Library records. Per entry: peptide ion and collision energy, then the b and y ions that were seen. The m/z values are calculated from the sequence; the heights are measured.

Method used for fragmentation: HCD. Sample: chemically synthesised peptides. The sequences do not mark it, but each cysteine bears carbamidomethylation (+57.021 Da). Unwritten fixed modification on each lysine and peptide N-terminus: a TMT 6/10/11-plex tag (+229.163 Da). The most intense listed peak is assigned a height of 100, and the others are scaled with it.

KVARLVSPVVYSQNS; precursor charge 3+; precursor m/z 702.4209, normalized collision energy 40
106.050 3 y_1
220.093 8 y_2
348.151 1 y_3
457.321 8 b_4²⁺
513.863 4 b_5²⁺
563.397 7 b_6²⁺
587.428 4 b_1
606.913 18 b_7²⁺
655.440 18 b_8²⁺
704.974 100 b_9²⁺
754.508 51 b_10²⁺
836.040 11 b_11²⁺
879.556 3 b_12²⁺
1212.819 1 b_7
1408.940 2 b_9

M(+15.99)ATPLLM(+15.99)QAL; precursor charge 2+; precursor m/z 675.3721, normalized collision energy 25
132.102 6 y_1
203.139 4 y_2
331.198 19 y_3
377.206 2 b_1
448.243 3 b_2
478.233 14 y_4
549.290 51 b_3
591.317 5 y_5
759.427 71 b_5
801.454 7 y_7
872.511 100 b_6
1019.547 37 b_7
1147.605 2 b_8

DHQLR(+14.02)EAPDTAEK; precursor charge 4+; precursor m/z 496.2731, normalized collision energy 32
241.632 2 b_2²⁺
253.163 1 y_2²⁺
288.681 2 y_3²⁺
305.661 4 b_3²⁺
345.197 5 b_1
365.203 12 b_7³⁺
376.276 65 y_1
397.554 1 b_8³⁺
435.896 17 b_9³⁺
447.261 2 b_5²⁺
469.579 8 b_10³⁺
482.256 5 b_2
505.318 90 y_2
511.783 5 b_6²⁺
547.301 32 b_7²⁺
576.355 19 y_3
595.828 1 b_8²⁺
653.341 100 b_9²⁺
677.403 3 y_4
703.865 47 b_10²⁺
739.383 14 b_11²⁺
792.430 1 y_5

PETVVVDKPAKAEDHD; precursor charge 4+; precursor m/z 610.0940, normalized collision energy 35
134.045 11 y_1
271.104 24 y_2
386.131 11 y_3
456.266 10 b_2
490.277 18 y_9³⁺
556.283 13 y_8²⁺
557.313 37 b_3
594.665 12 y_12³⁺
618.055 12 b_11³⁺
656.382 46 b_4
663.905 13 b_8²⁺
684.748 27 b_13³⁺
723.091 100 b_14³⁺
734.912 12 y_9²⁺
755.450 18 b_5
792.425 20 y_10²⁺
841.959 19 y_11²⁺
891.494 7 y_12²⁺
969.545 18 b_7
1111.558 8 y_8

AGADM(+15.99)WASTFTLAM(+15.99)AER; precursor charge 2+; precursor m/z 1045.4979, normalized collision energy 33
175.119 40 y_1
301.207 32 b_1
304.162 4 y_2
358.229 12 b_2
375.199 8 y_3
429.266 16 b_3
544.293 100 b_4
593.271 4 y_5
691.328 8 b_5
877.408 8 b_6
948.445 8 b_7
954.471 4 y_8
1035.477 4 b_8
1142.551 4 y_10
1213.588 4 y_11